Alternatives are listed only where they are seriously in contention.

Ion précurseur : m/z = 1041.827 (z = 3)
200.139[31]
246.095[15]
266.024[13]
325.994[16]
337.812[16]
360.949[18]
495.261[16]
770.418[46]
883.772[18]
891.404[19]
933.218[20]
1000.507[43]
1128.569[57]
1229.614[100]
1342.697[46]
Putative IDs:
1) QVEYM(ox)SAHLGNTYDGVITGATEYGIYVR, probability 0.60
2) none of these, probability 0.40
Measured neutral mass: 3122.459 Da
Fragment assignments:
mz,ion
1229.614,y_11+
1128.569,y_10+
770.418,y_6+
1342.697,y_12+
1000.507,y_8+
200.139,a_2+

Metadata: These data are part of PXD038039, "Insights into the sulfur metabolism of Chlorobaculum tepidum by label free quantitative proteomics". The specimen is from Chlorobaculum tepidum TLS. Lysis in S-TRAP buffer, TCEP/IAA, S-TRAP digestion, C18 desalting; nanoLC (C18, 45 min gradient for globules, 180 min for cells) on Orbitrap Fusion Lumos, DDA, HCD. The sample: material: whole cell lysate; time: 20 hours post incubation. Proteins were digested with trypsin. For these spectra the fragmentation method was HCD.